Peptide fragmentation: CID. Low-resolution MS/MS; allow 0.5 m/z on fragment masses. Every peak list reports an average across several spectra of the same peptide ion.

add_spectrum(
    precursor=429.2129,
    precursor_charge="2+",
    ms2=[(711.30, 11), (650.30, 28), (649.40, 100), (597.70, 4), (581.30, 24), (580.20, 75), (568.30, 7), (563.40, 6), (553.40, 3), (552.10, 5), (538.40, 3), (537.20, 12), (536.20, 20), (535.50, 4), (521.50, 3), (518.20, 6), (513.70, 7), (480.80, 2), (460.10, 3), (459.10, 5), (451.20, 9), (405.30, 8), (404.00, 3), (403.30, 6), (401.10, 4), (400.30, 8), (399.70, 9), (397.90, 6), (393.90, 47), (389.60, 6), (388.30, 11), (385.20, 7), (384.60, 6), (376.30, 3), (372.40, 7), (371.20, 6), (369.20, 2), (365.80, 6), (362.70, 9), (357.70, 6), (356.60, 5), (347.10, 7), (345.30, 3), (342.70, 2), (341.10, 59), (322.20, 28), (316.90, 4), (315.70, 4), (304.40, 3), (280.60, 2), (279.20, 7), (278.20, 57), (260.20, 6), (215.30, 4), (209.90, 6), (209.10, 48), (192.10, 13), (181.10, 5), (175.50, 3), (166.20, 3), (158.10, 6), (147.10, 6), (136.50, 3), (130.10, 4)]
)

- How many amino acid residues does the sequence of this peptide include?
  Residues: 7.

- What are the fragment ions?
  y1 +K = 147.10, y2 +M = 278.20, y4 +EE = 536.20, y5 +I = 649.40, y6(2+) +H = 393.90, b2 +AH = 209.10, b3 +I = 322.20, b4 +E = 451.20, b5 +E = 580.20, b6 +M = 711.30, y1-NH3 = 130.10, y4-H2O = 518.20, b2-NH3 = 192.10, a2 = 181.10, b5+i = 581.30, y5+i = 650.30

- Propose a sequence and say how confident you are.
  AHIEEMK (firm)

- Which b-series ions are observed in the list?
  b2, b3, b4, b5 and b6.

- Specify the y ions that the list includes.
  y1, y2, y4, y5 and y6.